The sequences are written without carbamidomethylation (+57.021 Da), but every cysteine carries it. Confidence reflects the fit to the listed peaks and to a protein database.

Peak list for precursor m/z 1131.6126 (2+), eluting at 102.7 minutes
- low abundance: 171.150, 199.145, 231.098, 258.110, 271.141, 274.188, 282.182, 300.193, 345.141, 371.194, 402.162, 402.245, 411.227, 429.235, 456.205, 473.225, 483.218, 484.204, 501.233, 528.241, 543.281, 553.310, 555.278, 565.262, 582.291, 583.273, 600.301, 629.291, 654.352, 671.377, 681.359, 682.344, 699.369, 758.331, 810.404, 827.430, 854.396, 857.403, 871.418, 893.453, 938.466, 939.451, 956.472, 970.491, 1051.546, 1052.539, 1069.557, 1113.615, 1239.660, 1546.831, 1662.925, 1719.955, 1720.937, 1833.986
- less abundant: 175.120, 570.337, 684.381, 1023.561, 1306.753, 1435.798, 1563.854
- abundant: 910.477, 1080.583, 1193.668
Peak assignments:
  175.120 y1
  274.188 y2
  402.245 y3
  570.337 y5
  684.381 y6
  910.477 y8
  1023.561 y9
  1080.583 y10
  1193.668 y11
  1306.753 y12
  1435.798 y13
  1563.854 y14
  1662.925 y15
  1719.955 y16
  1833.986 y17
  199.145 b2
  300.193 b3
  429.235 b4
  543.281 b5
  600.301 b6
  699.369 b7
  827.430 b8
  956.472 b9
  1069.557 b10
  1239.660 b12
  553.310 y5-NH3
  893.453 y8-NH3
  1546.831 y14-NH3
  282.182 b3-H2O
  411.227 b4-H2O
  582.291 b6-H2O
  583.273 b6-NH3
  681.359 b7-H2O
  682.344 b7-NH3
  810.404 b8-NH3
  938.466 b9-H2O
  939.451 b9-NH3
  1051.546 b10-H2O
  1052.539 b10-NH3
  171.150 a2
  671.377 a7
  231.098 internal TE
  258.110 internal QE
  271.141 internal NGV
  345.141 internal TEN
  371.194 internal QEI
  402.162 internal TENG
Proposed peptides:
#1 VVTENGVQEILGLPENPAQVR (99%)
Modified residues: none
Elemental formula: C98H164N28O33
Monoisotopic mass: 2261.2016 Da
Matched intensity: 90%
Bonds covered: 17 of 20
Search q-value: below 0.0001
Species: Bombyx mori
Stretches of unproven order: P14-E15, P17-A18

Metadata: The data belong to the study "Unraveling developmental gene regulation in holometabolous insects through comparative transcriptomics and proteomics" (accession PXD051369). Sampled organism(s): Bombyx mori. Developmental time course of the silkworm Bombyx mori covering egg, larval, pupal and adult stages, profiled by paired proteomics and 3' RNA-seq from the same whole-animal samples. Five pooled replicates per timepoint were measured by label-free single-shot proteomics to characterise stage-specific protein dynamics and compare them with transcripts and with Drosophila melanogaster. Cryo-milled whole animals lysed in LDS/DTT, short NuPAGE gel run, in-gel trypsin digestion, C18 StageTips; 50 cm C18 nanoLC, Orbitrap Exploris 480, positive mode, top-20 DDA; MaxQuant LFQ. Conditions of this sample: material: whole animal; time: pupa, day 3 post-pupation; stage: pupa. Enzyme: trypsin. Tandem mass spectra were obtained on Orbitrap Exploris 480 by means of HCD fragmentation.